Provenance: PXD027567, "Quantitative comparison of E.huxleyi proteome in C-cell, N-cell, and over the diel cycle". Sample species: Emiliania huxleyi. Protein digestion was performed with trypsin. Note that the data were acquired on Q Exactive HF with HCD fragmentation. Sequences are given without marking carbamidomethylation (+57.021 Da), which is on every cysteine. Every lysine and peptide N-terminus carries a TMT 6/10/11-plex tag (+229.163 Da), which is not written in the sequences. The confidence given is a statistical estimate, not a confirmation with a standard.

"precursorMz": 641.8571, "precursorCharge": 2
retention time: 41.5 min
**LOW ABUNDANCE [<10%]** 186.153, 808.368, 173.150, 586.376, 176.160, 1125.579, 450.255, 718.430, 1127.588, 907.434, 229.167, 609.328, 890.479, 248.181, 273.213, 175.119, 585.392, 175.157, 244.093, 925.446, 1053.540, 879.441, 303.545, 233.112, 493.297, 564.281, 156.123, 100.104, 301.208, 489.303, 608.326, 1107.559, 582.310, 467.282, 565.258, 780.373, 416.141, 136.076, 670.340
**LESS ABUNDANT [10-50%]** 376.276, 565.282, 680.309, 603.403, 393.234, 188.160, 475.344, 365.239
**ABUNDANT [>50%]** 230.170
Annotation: 376.28 = y1 +K, 475.34 = y2 +V, 603.40 = y3 +Q, 718.43 = y4 +D, 890.48 = y6 +GD, 393.23 = b1 +Y, 450.26 = b2 +G, 565.28 = b3 +D, 680.31 = b4 +D, 808.37 = b5 +Q, 907.43 = b6 +V, 585.39 = y3-H2O, 586.38 = y3-NH3, 365.24 = a1, 780.37 = a5, 879.44 = a6, 244.09 = internal-DQ, 416.14 = internal-GDDQ, 136.08 = Imm-Y, 230.17 = tag ion
Match: YGDDQVK [almost certain, 99%]
Molecular formula: C51[13C]8H93N11[15N]2O18 | Calculated monoisotopic mass: 1281.6971 Da | Bonds covered: 6 of 6 | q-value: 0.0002 | Protein's organism: Emiliania huxleyi | Order taken from the database: none